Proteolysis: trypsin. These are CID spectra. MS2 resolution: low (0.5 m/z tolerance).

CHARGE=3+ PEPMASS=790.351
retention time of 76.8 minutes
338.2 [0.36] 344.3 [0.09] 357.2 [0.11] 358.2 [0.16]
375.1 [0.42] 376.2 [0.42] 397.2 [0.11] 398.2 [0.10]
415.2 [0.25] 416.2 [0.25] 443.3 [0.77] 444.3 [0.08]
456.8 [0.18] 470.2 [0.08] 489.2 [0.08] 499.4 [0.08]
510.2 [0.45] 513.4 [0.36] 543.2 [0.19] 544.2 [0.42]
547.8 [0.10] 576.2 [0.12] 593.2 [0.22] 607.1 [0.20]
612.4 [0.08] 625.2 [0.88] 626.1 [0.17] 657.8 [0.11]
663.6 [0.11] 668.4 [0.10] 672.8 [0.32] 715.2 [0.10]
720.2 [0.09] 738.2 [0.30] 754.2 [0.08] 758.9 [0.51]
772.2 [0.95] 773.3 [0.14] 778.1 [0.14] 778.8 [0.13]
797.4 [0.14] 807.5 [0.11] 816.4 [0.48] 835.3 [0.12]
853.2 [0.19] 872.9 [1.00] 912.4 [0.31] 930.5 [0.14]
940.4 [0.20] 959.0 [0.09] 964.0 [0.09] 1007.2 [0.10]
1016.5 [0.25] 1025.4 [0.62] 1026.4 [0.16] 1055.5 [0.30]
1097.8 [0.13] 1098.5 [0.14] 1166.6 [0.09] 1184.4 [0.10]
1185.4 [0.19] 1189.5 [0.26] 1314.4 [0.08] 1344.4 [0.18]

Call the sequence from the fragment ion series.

For precursor m/z 790.351 and charge 3+: neutral mass 2368.031 Da.

y ladder (C-terminus first), start = water + proton (19.018):
y2 338.2: +319.2 = a gap, perhaps R + Y
y4 510.2: +172.0 = a gap, perhaps A + T, or D + G
y5 625.2: +115.0 = D
y6 738.2: +113.0 = L/I
y7 853.2: +115.0 = D
y8 940.4: +87.2 = S
y9 1055.5: +115.1 = D
y10 1184.4: +128.9 = E
y11 1344.4: +160.0 = C(+57.02)
Interval from the last y ion to the full peptide (MH+): 1024.6 = unidentified residues

b series | from N-terminus | start H+ (1.007):
b1 344.3: +343.3 = N with the terminal +229.16
b2 443.3: +99.0 = V
b4 668.4: +225.1 = a gap, perhaps P + Q
b5 797.4: +129.0 = E
b6 912.4: +115.0 = D
b7 1025.4: +113.0 = L/I
b8 1185.4: +160.0 = C(+57.02)
b9 1314.4: +129.0 = E

The steps fix (tmt)-NV[225.1 Da]EDLC(cam)EDSDLD[172.0 Da][319.2 Da], where a mass stands for residues that they leave open. L stands for leucine or isoleucine, which have the same mass.

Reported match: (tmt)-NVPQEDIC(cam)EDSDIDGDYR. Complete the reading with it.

- PQ: calculated 225.111, observed 225.1
- GD: calculated 172.048, observed 172.0
- YR: calculated 319.164, observed 319.2
The whole peptide comes to 2368.033 Da, against 2368.031 measured.

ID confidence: 99%
Fragment annotation: 872.9: b13^2+; 625.2: y5; 443.3: b2; 1025.4: b7; 758.9: b11^2+; 816.4: b12^2+; 510.2: y4; 513.4: b7^2+; 338.2: y2; 672.8: y11^2+; 912.4: b6; 1055.5: y9; 738.2: y6; 415.2: a2; 1016.5: b16^2+; 607.1: y5-H2O; 940.4: y8; 1185.4: b8; 853.2: y7; 1344.4: y11; 626.1: y5 iso1; 1026.4: b7 iso1; 930.5: b14^2+; 797.4: b5; 1098.5: b17^2+; 835.3: y7-H2O; 807.5: b12-H2O^2+; 657.8: b9^2+; 668.4: b4; 715.2: b10^2+; 1184.4: y10; 964.0: y16^2+; 344.3: b1; 959.0: b15^2+; 444.3: b2 iso1; 1314.4: b9